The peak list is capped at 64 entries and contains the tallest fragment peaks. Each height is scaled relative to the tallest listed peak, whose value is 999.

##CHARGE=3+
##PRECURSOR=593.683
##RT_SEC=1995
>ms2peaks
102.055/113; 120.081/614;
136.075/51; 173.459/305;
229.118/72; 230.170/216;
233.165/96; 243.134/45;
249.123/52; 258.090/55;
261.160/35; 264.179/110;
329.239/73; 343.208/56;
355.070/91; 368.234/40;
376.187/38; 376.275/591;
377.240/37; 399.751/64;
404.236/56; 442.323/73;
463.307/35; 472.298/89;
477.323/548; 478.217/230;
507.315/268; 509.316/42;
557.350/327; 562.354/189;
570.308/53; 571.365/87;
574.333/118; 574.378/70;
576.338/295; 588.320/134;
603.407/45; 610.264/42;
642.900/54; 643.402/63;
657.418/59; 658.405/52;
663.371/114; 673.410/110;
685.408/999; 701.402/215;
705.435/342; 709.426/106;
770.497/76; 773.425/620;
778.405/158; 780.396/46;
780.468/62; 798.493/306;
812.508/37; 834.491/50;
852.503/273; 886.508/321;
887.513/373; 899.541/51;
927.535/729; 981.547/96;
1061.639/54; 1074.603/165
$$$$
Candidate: [TMT6plex]-VLDQIEFLDTK[TMT6plex]
Reliability: 0.99
Competing matches: none
Modifications: a TMT 6/10/11-plex tag on the N-terminus and a TMT 6/10/11-plex tag on K11; Explained intensity: 54%; Bond coverage: 9 of 10; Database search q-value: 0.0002; Source protein: Antiviral innate immune response effector IFIT1 (IFIT1, P09914); Species: Homo sapiens; Measured neutral mass: 1778.027 Da; Stretches of unproven order: L8-D9
Ion assignments:
- 102.06: imm(E)
- 120.08: imm(F)
- 229.12: LD internal
- 230.17: whole tag
- 233.17: FL-CO internal
- 243.13: IE internal
- 261.16: FL internal
- 329.24: b1
- 376.19: FLD internal
- 376.28: y1
- 442.32: b2
- 477.32: y2
- 557.35: b3
- 657.42: a4
- 685.41: b4
- 705.44: y4
- 770.50: a5
- 798.49: b5
- 834.49: y5-H2O
- 852.50: y5
- 899.54: a6
- 927.54: b6
- 981.55: y6
- 1074.60: b7
Likely interfering peptide: [TMT6plex]-SSPSLPPASPC[Carbamidomethyl]PALAFWK[TMT6plex], charge 4, m/z 593.58; its peaks: b2 404.24, y2 562.35, b4 588.32, b5 701.40, y3 709.43, y7 1061.64

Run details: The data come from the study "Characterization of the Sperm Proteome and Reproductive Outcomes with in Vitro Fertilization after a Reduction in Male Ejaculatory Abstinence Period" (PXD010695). The sample analysed here came from Homo sapiens. Recorded for this sample: material: sperm from semen; clinical group: normal. Digest: trypsin. Instrument: Orbitrap Fusion (fragmentation by HCD).